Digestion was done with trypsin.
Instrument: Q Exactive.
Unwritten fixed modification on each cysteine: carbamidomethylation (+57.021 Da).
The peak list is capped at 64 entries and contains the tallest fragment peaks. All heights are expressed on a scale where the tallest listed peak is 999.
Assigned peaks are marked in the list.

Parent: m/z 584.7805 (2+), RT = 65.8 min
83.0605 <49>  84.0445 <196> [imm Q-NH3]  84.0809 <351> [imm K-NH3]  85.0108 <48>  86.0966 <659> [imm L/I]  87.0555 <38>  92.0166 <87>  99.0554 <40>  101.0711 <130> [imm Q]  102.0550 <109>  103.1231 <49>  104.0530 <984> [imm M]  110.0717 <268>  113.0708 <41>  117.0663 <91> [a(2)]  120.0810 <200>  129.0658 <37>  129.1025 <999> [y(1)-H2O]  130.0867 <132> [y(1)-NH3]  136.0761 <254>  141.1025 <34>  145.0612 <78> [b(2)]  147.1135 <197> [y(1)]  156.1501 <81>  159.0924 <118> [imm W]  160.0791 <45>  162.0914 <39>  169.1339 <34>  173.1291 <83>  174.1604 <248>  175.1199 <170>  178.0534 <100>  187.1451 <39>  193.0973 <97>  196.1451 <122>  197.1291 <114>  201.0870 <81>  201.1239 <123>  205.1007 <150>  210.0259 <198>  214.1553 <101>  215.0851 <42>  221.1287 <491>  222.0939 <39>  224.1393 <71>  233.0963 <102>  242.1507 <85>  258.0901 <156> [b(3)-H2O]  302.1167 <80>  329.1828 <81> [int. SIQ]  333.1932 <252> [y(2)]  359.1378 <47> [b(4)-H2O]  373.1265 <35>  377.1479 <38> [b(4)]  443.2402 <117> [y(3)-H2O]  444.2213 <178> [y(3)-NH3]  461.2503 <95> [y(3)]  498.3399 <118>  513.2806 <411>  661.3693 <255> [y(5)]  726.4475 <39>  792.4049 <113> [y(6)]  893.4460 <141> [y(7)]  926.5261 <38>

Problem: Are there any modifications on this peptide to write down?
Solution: Negative.

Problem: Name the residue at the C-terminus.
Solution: Lysine, i.e. K.

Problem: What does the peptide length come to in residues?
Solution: 10 residues in total.

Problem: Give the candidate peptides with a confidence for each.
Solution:
  GSMTMSIQWK (prob. 99%)

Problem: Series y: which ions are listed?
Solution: y1, y2, y3, y5, y6 and y7.